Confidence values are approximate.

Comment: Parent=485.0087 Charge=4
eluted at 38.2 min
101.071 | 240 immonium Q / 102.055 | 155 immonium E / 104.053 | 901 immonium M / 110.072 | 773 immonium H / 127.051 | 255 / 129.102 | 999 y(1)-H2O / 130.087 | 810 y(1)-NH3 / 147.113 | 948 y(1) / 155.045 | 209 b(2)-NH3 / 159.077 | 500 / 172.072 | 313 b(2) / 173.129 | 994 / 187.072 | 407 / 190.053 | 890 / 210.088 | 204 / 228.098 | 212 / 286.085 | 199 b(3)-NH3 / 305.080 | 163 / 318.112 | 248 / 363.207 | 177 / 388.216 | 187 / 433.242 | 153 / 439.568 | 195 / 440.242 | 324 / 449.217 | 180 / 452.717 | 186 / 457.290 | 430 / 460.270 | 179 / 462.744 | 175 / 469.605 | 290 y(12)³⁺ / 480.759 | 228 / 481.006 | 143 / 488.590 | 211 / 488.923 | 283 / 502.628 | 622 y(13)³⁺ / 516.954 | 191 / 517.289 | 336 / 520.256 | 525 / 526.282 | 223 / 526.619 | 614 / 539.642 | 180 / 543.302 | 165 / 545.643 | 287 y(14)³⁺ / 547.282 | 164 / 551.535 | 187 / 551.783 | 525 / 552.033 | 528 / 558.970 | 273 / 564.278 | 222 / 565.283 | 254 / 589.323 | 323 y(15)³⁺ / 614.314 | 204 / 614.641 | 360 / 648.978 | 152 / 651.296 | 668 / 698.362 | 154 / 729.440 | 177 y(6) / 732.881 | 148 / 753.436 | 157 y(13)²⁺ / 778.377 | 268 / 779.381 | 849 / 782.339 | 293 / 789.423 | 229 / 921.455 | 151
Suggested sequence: GNMEVARIHAENAIRQK
Assignment confidence: fairly high, 90%
Modifications: none | Bond coverage: 6 of 16 | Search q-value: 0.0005 | Observed mass: 1936.006 Da | Residues whose order the peaks leave open: G1-N2, A6-E11, N12-Q16

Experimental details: This sample is of Mus musculus origin. Brain regions lysed in SDS; MED FASP digestion with LysC then trypsin without cysteine alkylation; LC-MS/MS on Q Exactive HF; MaxQuant analysis with total protein approach quantification. The sample: strain: C57BL/10J; extract: SDS lysate, MED FASP LysC and trypsin digest. The digest was prepared with trypsin. Instrument: Q Exactive HF, HCD.